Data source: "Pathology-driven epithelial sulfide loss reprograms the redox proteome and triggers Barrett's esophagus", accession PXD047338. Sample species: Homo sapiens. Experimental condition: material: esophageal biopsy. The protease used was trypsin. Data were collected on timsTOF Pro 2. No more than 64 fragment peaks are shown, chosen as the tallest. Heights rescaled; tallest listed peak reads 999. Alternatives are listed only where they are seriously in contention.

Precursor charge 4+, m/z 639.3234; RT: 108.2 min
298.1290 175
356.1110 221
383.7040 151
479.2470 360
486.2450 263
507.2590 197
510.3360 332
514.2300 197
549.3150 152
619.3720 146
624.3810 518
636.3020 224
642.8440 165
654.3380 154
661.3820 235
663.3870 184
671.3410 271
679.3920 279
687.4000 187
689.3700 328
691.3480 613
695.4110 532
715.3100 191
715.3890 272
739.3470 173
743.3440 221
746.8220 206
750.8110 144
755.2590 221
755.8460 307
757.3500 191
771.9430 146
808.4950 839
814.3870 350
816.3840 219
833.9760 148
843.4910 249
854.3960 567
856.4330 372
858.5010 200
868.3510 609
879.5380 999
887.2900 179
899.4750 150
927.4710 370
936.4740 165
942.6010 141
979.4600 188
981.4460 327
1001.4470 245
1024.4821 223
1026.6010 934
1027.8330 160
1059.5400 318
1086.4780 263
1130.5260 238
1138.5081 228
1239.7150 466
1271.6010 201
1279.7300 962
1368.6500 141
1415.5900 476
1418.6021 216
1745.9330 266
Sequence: LADVDKDGLLDDEEFALANHLIK
Estimated confidence: 90%
Mass error: -12.4 ppm; Share of listed intensity explained: 32%; Bond coverage: 10 of 22; Order not shown by the fragments: L1-D7, L10-D12, H20-K23
Assigned peaks: 510.34 is y4, 624.38 is y5, 642.84 is y11(2+), 691.35 is y12-18(2+), 695.41 is y6, 739.35 is b7-18, 755.85 is b14-18(2+), 808.50 is y7, 814.39 is b8, 879.54 is y8, 899.48 is y16(2+), 927.47 is b9, 1026.60 is y9